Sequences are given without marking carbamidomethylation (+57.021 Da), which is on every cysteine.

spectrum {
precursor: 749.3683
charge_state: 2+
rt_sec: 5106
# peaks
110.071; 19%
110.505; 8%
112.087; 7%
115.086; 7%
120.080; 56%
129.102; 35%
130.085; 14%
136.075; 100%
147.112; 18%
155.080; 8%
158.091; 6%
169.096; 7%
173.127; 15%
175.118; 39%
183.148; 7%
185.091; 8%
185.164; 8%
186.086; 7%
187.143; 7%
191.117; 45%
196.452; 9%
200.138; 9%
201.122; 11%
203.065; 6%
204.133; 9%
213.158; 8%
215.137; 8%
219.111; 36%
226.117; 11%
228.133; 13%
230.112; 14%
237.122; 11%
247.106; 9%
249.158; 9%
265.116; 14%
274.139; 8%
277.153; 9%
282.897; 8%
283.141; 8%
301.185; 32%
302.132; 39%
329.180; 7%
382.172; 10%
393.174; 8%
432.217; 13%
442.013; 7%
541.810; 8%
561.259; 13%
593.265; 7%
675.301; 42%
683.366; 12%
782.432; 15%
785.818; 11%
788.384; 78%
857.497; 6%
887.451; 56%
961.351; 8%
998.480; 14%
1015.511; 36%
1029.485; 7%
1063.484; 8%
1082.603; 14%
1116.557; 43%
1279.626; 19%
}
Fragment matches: 175.118: y1 +R, 432.217: y3 +QE, 561.259: y4 +E, 675.301: y5 +N, 788.384: y6 +L, 887.451: y7 +V, 1015.511: y8 +Q, 1116.557: y9 +T, 1279.626: y10 +Y, 219.111: b2 +AF, 382.172: b3 +Y, 158.091: y1-NH3, 998.480: y8-NH3, 593.265: b5-H2O, 191.117: a2, 185.164: VL-CO internal, 200.138: QV-CO internal, 213.158: VL internal, 228.133: QV internal, 230.112: TQ internal, 237.122: YT-CO internal, 247.106: YT-H2O internal, 265.116: YT internal, 329.180: TQV internal, 393.174: YTQ internal, 112.087: imm(R-NH3), 120.080: imm(F), 136.075: imm(Y)
Proposed sequence: AFYTQVLNEQER
Estimated probability: 99%
Formula: C66H100N18O22
Calculated monoisotopic mass: 1496.7260 Da
Precursor mass error: -2.6 ppm
Matched intensity: 63%
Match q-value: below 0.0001
Species: Sparus aurata
Neutral mass: 1496.722 Da
Order taken from the database: A1-F2, Q10-E11

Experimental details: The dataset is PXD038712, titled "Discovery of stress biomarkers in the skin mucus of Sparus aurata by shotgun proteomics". This one is from Sparus aurata. The sample: material: skin mucus; treatment: repeated net-handling. Proteolysis: trypsin. Acquisition instrument: Q Exactive.